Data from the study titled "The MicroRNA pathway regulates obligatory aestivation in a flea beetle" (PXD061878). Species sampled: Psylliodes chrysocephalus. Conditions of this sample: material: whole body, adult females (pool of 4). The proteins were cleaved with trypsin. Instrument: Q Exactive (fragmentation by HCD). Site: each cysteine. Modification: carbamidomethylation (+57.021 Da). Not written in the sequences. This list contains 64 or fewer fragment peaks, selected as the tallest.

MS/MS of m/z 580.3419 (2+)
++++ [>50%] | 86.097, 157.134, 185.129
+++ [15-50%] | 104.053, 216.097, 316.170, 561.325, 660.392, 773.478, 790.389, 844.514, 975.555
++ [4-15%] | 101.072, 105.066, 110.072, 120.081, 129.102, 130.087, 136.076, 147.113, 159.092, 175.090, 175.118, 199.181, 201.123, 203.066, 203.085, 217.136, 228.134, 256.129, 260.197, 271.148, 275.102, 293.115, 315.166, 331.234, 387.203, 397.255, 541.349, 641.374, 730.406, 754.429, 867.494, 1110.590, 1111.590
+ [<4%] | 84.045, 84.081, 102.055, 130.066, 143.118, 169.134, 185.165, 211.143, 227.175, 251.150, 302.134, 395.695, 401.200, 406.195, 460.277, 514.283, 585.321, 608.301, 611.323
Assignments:
| m/z | ion |
|---|---|
| 84.045 | Imm-E-H2O |
| 84.081 | Imm-K-NH3 |
| 86.097 | Imm-L/I |
| 102.055 | Imm-E |
| 104.053 | Imm-M |
| 129.102 | y1-H2O |
| 130.087 | y1-NH3 |
| 147.113 | y1 |
| 157.134 | a2 |
| 175.090 | internal MA-CO |
| 185.129 | b2 |
| 201.123 | internal VT |
| 203.085 | internal MA |
| 260.197 | y2 |
| 302.134 | internal TEA |
| 316.170 | b3 |
| 331.234 | y3 |
| 387.203 | b4 |
| 401.200 | internal VTEA |
| 460.277 | y4 |
| 561.325 | y5 |
| 660.392 | y6 |
| 773.478 | y7 |
| 844.514 | y8 |
| 975.555 | y9 |
Peptide call: ALMALVTEALK (confident)
Elemental formula: C52H94N12O15S | Calculated monoisotopic mass: 1158.6682 Da | Precursor error: +0.9 ppm | Share of listed intensity explained: 68% | Bond coverage: 9 of 10 | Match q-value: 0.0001 | Order not shown by the fragments: A1-L2